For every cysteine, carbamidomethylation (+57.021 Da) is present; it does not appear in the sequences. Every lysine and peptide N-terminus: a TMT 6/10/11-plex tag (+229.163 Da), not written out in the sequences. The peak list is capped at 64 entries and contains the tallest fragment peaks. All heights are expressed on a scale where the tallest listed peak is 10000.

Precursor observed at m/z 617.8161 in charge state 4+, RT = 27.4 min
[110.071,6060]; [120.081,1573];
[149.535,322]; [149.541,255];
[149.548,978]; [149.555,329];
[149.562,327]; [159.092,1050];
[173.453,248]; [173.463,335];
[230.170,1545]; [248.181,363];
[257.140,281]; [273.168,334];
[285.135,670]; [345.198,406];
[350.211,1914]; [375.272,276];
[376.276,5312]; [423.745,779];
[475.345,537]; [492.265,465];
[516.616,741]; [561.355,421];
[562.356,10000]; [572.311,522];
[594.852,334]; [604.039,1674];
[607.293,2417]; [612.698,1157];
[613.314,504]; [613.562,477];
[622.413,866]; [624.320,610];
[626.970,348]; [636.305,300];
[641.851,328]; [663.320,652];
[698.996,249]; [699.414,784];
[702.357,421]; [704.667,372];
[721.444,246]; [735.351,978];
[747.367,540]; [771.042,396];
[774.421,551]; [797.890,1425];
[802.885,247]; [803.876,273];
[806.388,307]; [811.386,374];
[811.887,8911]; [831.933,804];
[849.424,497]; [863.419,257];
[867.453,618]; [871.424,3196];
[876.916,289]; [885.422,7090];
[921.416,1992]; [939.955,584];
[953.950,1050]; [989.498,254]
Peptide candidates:
* DFDQADTFRPAEFHWK: confident, 99%
PTMs: only the fixed ones
Formula: C109[13C]8H164N26[15N]2O31
Calculated monoisotopic mass: 2467.2326 Da
Backbone bonds with an ion: 12 of 15
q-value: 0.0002
From protein: Calsyntenin-2 (CLSTN2, Q9H4D0)
Organism: Homo sapiens
Neutral mass: 2467.235 Da
Stretches of unproven order: T7-R9, P10-A11
Fragment assignments: imm H (110.071); imm F (120.081); imm W (159.092); whole tag (230.170); int FH-CO (257.140); y2-NH3^2+ (273.168); int FH (285.135); b1 (345.198); y3^2+ (350.211); y1 (376.276); y4^2+ (423.745); b2 (492.265); y10^3+ (516.616); y2 (562.356); y7^2+ (572.311); b3 (607.293); prec-H2O^4+ (613.314); prec-NH3^4+ (613.562); b14^3+ (636.305); y8-NH3^2+ (641.851); b9^2+ (663.320); y3 (699.414); b4 (735.351); b11^2+ (747.367); y10^2+ (774.421); b12-H2O^2+ (802.885); b5 (806.388); b12^2+ (811.887); y11^2+ (831.933); y12^2+ (867.453); b13^2+ (885.422); b6 (921.416); b14^2+ (953.950)

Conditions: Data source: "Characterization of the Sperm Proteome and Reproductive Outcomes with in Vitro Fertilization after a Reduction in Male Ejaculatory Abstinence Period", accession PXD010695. This sample is of Homo sapiens origin. Experimental condition: material: sperm from semen; clinical group: normal. The enzyme used for digestion was trypsin. Instrument: Orbitrap Fusion, HCD.